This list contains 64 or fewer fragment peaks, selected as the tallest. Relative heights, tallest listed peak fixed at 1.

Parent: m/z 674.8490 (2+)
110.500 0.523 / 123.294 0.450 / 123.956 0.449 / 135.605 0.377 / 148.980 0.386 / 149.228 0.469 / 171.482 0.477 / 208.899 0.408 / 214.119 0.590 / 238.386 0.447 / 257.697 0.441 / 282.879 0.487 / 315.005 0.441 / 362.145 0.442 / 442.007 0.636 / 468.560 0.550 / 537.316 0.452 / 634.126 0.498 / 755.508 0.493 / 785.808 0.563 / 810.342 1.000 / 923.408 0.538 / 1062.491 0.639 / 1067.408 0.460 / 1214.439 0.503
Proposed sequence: GGVVLISGTGSNC(cam)K (60%); something else (40%)
Ions assigned: b3 214.119 | y8 810.342 | y9 923.408

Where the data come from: Sample species: Sparus aurata. Sample conditions: material: skin mucus; treatment: hypoxia. enzyme=trypsin. Data were collected on Q Exactive.